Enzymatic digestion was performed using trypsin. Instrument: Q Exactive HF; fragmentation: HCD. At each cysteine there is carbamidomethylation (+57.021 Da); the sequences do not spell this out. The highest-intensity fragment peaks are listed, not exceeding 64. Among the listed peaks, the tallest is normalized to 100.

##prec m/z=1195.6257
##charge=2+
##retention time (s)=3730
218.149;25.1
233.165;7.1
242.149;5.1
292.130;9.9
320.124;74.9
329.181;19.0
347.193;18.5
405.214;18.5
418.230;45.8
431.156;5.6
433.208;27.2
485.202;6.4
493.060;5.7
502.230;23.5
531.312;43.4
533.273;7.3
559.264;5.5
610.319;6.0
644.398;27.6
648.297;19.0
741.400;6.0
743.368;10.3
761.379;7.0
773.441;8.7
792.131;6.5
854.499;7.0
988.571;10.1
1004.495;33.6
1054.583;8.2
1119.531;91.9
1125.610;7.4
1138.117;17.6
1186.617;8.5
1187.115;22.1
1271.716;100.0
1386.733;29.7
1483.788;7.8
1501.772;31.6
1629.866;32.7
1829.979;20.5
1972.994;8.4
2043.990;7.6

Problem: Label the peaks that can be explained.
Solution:
m/z 218.149: y2
m/z 242.149: int. IQ
m/z 292.130: a3
m/z 320.124: b3
m/z 329.181: y3-H2O
m/z 347.193: y3
m/z 405.214: a4
m/z 418.230: y4
m/z 433.208: b4
m/z 531.312: y5
m/z 644.398: y6
m/z 648.297: b6
m/z 743.368: b7-H2O
m/z 761.379: b7
m/z 773.441: y7
m/z 988.571: y9
m/z 1004.495: b9
m/z 1119.531: b10
m/z 1138.117: y21^2+
m/z 1186.617: prec-H2O^2+
m/z 1187.115: prec-NH3^2+
m/z 1271.716: y12
m/z 1386.733: y13
m/z 1501.772: y14
m/z 1629.866: y15
m/z 1829.979: y17

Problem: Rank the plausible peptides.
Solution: N(deam)GFIQSLKDDPSVSKEILAEAK
Confidence: 99%

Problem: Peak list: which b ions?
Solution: b3, b4, b6, b7, b9 and b10.